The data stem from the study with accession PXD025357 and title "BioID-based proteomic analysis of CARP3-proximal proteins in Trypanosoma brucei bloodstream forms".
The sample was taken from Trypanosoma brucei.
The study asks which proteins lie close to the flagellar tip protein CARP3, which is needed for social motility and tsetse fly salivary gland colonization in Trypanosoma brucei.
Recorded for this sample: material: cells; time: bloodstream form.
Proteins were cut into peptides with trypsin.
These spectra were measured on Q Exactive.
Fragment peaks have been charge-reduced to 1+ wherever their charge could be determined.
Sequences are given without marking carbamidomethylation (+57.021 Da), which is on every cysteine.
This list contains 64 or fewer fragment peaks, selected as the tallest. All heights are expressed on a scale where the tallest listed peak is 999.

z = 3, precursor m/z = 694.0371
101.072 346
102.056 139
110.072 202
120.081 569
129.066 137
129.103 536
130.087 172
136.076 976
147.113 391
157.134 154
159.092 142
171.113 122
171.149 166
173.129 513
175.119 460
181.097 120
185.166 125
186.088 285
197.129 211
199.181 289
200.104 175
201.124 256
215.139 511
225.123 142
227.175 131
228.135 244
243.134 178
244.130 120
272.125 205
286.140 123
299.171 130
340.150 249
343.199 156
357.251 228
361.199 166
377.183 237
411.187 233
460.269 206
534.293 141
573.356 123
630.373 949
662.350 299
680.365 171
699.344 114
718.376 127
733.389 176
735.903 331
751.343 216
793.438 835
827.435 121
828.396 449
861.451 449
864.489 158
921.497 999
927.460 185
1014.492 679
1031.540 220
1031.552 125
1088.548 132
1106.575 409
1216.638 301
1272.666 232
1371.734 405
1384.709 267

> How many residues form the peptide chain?
18 residues.

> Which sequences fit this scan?
1) KYEIQAQLGQGAYGIVWR, high, 99%

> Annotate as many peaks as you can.
101.072	imm Q
102.056	imm E
136.076	imm Y
159.092	imm W
175.119	y1
299.171	internal QLG
361.199	y2
460.269	y3
534.293	b4
573.356	y4
630.373	y5
662.350	b5
733.389	b6
793.438	y6
861.451	b7
921.497	y8
1031.552	b9
1106.575	y10
1216.638	b11

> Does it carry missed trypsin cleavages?
Yes: after K1 (1 in all).

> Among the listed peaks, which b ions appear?
b4, b5, b6, b7, b9 and b11.